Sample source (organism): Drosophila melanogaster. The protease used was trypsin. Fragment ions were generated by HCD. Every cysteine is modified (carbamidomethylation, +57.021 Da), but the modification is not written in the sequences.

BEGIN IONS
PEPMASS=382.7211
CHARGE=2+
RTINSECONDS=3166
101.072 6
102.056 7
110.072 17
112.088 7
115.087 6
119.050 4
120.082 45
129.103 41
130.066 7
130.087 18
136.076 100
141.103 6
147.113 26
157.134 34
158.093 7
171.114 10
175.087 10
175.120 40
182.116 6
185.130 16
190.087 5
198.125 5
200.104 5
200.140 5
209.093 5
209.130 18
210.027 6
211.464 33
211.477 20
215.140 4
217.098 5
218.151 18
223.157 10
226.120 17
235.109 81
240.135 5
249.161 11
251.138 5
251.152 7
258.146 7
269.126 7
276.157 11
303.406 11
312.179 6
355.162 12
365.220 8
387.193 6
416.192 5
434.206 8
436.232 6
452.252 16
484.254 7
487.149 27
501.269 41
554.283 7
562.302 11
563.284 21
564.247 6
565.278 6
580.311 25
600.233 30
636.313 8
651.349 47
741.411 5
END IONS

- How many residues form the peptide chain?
  Residue count: 7.

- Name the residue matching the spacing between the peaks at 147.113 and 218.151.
  The gap comes to 71.038. The residue that fits is alanine (A), residue mass 71.037.

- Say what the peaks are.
    101.072 immonium Q
  120.082 immonium F
  129.103 y(1)-H2O
  130.087 y(1)-NH3
  147.113 y(1)
  157.134 a(2)
  185.130 b(2)
  200.140 y(2)-H2O
  218.151 y(2)
  365.220 y(3)
  434.206 internal AQSF
  452.252 y(4)
  562.302 y(5)-H2O
  563.284 y(5)-NH3
  580.311 y(5)
  651.349 y(6)

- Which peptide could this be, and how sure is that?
  LAQSFAK
Probability correct: 99%

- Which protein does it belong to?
  Aspartate aminotransferase (Got2-RA, H5V866), residues 275 to 281 (not unique: other genes encoding it, 1).

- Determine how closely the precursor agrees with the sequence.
  Calc. m/z 382.7187, error +6.3 ppm.

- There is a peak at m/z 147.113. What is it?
  Identity of m/z 147.113: y(1) - the last residue (K), charge 1+.